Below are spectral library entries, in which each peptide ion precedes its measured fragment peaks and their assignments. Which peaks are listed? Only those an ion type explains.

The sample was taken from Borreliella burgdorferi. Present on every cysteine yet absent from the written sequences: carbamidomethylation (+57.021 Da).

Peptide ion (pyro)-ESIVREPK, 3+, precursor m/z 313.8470
84.044; 50.6 a1
84.081; 44.6 imm. K-NH3
86.096; 100.0 imm. L/I
102.055; 6.3 imm. E
112.087; 6.9 imm. R-NH3
129.102; 34.6 y1-H2O
130.086; 16.0 y1-NH3
147.113; 22.2 y1
171.076; 19.5 a2
173.128; 32.4 int(SI-CO)
199.072; 5.2 b2
201.123; 4.6 int(SI)
226.155; 8.2 y2-H2O
244.166; 43.0 y2
256.177; 16.1 int(VR)
286.151; 18.9 int(RE)
355.198; 5.5 y3-H2O
369.261; 4.8 int(IVR)
371.235; 5.9 y6++
385.220; 35.4 int(VRE)
482.273; 5.7 int(VREP)
498.304; 7.7 int(IVRE)
529.310; 10.8 y4
610.368; 7.9 y5-H2O
611.358; 5.8 y5-NH3
628.379; 26.8 y5
Certainty: 99%